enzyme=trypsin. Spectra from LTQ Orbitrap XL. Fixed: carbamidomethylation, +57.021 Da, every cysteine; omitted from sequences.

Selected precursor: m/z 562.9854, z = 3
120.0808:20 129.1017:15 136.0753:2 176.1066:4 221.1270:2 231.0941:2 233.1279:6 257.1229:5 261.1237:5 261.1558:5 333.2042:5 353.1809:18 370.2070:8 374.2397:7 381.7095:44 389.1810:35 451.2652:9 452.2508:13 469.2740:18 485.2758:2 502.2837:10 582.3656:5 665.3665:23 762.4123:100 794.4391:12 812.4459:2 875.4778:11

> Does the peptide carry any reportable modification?
No, none to report.

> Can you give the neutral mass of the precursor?
The neutral mass is 1685.934 Da, from (m/z − 1.00728) × 3.

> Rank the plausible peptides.
QQIVITELPYQLNK
Assignment confidence: very strong, 99%

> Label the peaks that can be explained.
y2 (261.1558), y3 (374.2397), y5 (665.3665), y6 (762.4123), y6++ (381.7095), b2 (257.1229), b3 (370.2070), b4 (469.2740), b5 (582.3656), b7 (812.4459), y1-H2O (129.1017), y4-NH3 (485.2758), b3-NH3 (353.1809), b4-H2O (451.2652), b4-NH3 (452.2508), b7-H2O (794.4391), PY-CO internal (233.1279), PY internal (261.1237), PYQ internal (389.1810), Y immonium (136.0753)

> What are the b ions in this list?
b2, b3, b4, b5 and b7.

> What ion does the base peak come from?
m/z 762.4123 = y6; the last 6 residues (PYQLNK), charge 1+.